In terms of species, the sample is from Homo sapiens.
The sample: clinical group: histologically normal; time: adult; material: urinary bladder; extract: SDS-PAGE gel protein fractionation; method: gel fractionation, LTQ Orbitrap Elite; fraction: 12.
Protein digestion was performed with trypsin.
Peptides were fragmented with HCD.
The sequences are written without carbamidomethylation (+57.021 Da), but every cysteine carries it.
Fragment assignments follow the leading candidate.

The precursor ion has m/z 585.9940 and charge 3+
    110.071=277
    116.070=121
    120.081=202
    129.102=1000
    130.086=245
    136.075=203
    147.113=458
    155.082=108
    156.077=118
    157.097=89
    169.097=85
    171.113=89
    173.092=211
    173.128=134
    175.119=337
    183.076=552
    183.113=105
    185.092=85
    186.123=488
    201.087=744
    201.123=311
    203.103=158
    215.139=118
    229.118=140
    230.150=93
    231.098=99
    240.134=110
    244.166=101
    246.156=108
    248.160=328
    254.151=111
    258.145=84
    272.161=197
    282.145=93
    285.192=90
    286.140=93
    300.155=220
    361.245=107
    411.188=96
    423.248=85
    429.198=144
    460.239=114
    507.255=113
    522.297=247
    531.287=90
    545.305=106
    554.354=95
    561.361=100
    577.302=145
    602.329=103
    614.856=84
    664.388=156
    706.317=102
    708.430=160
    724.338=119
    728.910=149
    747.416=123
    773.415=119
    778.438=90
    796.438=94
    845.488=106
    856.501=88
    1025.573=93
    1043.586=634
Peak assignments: 147.113 = y1 +K | 248.160 = y2 +T | 361.245 = y3 +L | 561.361 = y5 +TV | 708.430 = y6 +F | 845.488 = y7 +H | 423.248 = y7²⁺ | 1043.586 = y9 +PT | 522.297 = y9²⁺ | 614.856 = y11²⁺ +GK | 664.388 = y12²⁺ +V | 728.910 = y13²⁺ +E | 778.438 = y14²⁺ +V | 201.087 = b2 +(ac)-TG | 300.155 = b3 +V | 429.198 = b4 +E | 129.102 = y1-H2O | 130.086 = y1-NH3 | 230.150 = y2-H2O | 1025.573 = y9-H2O | 183.076 = b2-H2O | 282.145 = b3-H2O | 411.188 = b4-H2O | 116.070 = a1 | 173.092 = a2 | 272.161 = a3 | 157.097 = int(GV) | 173.128 = int(TV-CO) | 183.113 = int(TV-H2O) | 186.123 = int(GK) | 201.123 = int(TV) | 215.139 = int(LT) | 229.118 = int(VE) | 285.192 = int(VGK) | 286.140 = int(GVE) | 110.071 = imm H | 120.081 = imm F
Possible identities:
#1 (ac)-TGVEVGKPTHFTVLTK | 0.99
Elemental formula: C80H130N20O24
Calculated mass: 1754.9567 Da
Precursor mass error: +2.0 ppm
Source protein: Filamin-C (FLNC, Q14315)
Location: 880-895
Taxon: Homo sapiens
Measured neutral mass: 1754.960 Da